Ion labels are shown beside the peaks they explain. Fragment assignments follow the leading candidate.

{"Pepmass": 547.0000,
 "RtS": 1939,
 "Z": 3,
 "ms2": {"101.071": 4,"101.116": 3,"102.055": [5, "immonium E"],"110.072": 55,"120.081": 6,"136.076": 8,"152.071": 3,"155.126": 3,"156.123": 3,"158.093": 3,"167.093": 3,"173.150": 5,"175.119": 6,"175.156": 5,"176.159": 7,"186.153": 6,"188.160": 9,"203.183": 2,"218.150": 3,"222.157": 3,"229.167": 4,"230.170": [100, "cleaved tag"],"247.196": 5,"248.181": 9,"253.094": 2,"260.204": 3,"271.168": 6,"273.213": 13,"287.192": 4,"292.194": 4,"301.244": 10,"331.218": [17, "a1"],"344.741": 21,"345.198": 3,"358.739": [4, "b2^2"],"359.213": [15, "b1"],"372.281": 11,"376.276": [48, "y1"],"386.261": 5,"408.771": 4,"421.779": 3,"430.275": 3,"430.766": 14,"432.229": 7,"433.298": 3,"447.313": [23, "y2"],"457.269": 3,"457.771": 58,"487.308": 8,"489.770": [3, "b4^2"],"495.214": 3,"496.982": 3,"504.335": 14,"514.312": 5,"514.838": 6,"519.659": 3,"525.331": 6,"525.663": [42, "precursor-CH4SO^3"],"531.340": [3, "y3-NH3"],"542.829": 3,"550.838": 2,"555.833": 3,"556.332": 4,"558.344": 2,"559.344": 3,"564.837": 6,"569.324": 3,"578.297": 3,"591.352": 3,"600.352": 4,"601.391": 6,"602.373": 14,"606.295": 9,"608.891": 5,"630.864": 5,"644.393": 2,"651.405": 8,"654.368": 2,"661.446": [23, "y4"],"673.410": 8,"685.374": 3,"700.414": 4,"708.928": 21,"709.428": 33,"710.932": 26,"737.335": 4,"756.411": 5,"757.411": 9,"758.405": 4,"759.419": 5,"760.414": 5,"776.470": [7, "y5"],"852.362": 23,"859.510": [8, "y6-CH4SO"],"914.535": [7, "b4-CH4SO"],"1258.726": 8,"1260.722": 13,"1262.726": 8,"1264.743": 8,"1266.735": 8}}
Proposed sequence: (+229.16)-EK(+229.16)M(+15.99)DLTAK(+229.16)
Posterior probability: 0.90
Mass error: +9.2 ppm | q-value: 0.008 | Source protein: Malate dehydrogenase, cytoplasmic (Mdh1, P14152) | Measured neutral mass: 1637.978 Da

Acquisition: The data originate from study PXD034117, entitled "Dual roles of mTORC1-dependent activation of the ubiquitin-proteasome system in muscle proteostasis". The sample material stems from Mus musculus. The sample: material: skeletal muscle. Cleaved with trypsin. MS used: Q Exactive HF.